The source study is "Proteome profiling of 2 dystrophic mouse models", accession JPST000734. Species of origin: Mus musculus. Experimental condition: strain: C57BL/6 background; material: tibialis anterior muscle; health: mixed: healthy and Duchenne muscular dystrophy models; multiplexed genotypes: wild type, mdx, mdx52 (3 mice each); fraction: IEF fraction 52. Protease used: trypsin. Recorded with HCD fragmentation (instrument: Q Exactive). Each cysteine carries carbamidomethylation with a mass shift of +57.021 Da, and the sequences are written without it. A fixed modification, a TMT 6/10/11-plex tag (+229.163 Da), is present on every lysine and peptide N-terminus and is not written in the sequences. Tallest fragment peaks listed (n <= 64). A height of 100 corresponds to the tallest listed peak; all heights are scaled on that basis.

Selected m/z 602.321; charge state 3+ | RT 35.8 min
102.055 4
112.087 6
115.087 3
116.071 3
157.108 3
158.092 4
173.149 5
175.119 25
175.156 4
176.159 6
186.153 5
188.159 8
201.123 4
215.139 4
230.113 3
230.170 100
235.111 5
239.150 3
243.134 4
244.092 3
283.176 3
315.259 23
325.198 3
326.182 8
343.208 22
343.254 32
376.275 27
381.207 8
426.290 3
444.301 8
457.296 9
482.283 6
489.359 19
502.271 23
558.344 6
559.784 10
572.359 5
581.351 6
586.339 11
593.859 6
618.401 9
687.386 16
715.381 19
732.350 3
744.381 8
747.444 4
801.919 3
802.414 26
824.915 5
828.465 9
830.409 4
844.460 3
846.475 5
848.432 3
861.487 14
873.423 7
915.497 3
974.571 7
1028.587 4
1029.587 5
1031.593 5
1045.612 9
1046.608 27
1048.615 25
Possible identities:
1. LTQDDLEM[Dioxidation]VRPAR (0.90)
Elemental formula: C72[13C]4H130N21[15N]O26S
Theoretical neutral mass: 1803.9352 Da
Matched intensity: 54%
Cleavages seen: 9 of 12
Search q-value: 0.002
From protein: Titin (Ttn, A2ASS6)
Residues: 33844-33856
Precursor neutral mass: 1803.941 Da
Residues the ladder does not order: M8-R10, P11-A12
Matched peaks:
102.055 4 immonium E
112.087 6 immonium R-NH3
115.087 3 unassigned
116.071 3 unassigned
157.108 3 y1-H2O
158.092 4 y1-NH3
173.149 5 unassigned
175.119 25 y1
175.156 4 unassigned
176.159 6 unassigned
186.153 5 unassigned
188.159 8 unassigned
201.123 4 unassigned
215.139 4 unassigned
230.113 3 unassigned
230.170 100 whole tag
235.111 5 unassigned
239.150 3 unassigned
243.134 4 unassigned
244.092 3 unassigned
283.176 3 unassigned
315.259 23 a1
325.198 3 y3-H2O
326.182 8 y3-NH3
343.208 22 y3
343.254 32 b1
376.275 27 unassigned
381.207 8 y6++
426.290 3 b2-H2O
444.301 8 b2
457.296 9 unassigned
482.283 6 y4-NH3
489.359 19 unassigned
502.271 23 y8++
558.344 6 unassigned
559.784 10 y9++
572.359 5 b3
581.351 6 y5-NH3
586.339 11 unassigned
593.859 6 unassigned
618.401 9 unassigned
687.386 16 b4
715.381 19 unassigned
732.350 3 unassigned
744.381 8 y6-NH3
747.444 4 unassigned
801.919 3 unassigned
802.414 26 b5
824.915 5 unassigned
828.465 9 unassigned
830.409 4 unassigned
844.460 3 unassigned
846.475 5 unassigned
848.432 3 unassigned
861.487 14 unassigned
873.423 7 y7-NH3
915.497 3 b6
974.571 7 unassigned
1028.587 4 unassigned
1029.587 5 unassigned
1031.593 5 unassigned
1045.612 9 unassigned
1046.608 27 unassigned
1048.615 25 unassigned